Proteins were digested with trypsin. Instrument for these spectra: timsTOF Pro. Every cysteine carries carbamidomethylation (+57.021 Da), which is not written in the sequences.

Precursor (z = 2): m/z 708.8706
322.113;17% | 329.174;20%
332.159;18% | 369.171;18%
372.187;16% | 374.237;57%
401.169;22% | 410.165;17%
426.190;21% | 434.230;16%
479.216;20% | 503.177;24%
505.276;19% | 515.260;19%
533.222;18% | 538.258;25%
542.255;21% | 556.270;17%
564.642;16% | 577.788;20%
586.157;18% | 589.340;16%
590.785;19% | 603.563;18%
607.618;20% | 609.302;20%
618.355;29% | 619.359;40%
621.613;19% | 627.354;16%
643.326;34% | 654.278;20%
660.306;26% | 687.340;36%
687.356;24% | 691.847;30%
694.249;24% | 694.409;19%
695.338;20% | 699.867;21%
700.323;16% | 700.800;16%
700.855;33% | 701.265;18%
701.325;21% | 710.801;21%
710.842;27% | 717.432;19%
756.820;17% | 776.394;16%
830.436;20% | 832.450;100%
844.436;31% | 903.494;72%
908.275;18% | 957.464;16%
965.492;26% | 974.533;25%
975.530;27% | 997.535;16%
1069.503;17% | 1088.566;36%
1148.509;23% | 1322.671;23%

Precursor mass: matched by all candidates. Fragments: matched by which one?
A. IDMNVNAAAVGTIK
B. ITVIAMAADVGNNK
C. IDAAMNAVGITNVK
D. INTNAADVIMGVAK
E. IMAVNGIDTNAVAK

It is D, INTNAADVIMGVAK.

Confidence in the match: very high
Explained peaks:
m/z 329.17: b(3)
m/z 374.24: y(4)
m/z 426.19: b(4)-NH3
m/z 505.28: y(5)
m/z 618.36: y(6)
m/z 643.33: y(13)-H2O²⁺
m/z 699.87: precursor-H2O²⁺
m/z 700.32: b(7)
m/z 717.43: y(7)
m/z 832.45: y(8)
m/z 903.49: y(9)
m/z 974.53: y(10)
m/z 975.53: y(10) isotope
m/z 1088.57: y(11)